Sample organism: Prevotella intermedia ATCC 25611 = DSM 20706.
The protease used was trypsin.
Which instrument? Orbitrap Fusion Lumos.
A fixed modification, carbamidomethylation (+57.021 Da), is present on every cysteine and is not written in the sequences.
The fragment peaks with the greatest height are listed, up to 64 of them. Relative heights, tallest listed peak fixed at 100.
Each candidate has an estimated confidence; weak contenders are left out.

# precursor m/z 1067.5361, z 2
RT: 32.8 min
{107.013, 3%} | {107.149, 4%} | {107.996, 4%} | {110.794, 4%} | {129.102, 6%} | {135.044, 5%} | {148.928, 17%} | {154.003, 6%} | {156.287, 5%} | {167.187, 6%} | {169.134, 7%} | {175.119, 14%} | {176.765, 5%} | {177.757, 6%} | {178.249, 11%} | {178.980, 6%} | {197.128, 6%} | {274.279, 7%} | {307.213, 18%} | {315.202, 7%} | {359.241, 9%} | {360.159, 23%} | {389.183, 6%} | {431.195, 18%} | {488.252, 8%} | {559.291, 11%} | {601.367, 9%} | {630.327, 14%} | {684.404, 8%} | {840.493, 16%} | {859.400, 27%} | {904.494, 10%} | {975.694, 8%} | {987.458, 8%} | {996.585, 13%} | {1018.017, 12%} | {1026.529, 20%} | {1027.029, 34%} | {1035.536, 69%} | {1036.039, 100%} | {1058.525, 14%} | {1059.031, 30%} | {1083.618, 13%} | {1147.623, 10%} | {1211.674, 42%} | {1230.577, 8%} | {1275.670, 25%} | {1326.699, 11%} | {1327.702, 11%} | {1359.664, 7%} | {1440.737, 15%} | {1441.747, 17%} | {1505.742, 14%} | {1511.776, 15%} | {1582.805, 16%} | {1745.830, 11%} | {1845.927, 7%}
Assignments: precursor-CH4SO^2 iso1 at 1036.039, precursor-CH4SO^2 at 1035.536, y13-CH4SO at 1211.674, precursor-NH3^2 at 1059.031, b8 at 859.400, y13 at 1275.670, internal-PVM(diox) at 360.159, internal-PVM(diox)A at 431.195, b3-H2O at 307.213, y15-CH4SO iso1 at 1441.747, y8-CH4SO at 840.493, y16-CH4SO at 1511.776, y15-CH4SO at 1440.737, b6 at 630.327, precursor-H2O^2 at 1058.525, y1 at 175.119, y10-CH4SO at 996.585, y11-CH4SO at 1083.618, y14-CH4SO iso1 at 1327.702, y14-CH4SO at 1326.699, b5 at 559.291, y11 at 1147.623, y8 at 904.494, y3 at 359.241, y5 at 601.367, b10 at 987.458, b13 at 1230.577, y6-CH4SO at 684.404, b4 at 488.252
Candidates:
1) KPVM(diox)AANDGASGVGVM(ox)IEIAR [20%]
2) KPVM(diox)AANDGASGVGVM(ox)IELAR [20%]
The sequence fits with Ile and with Leu.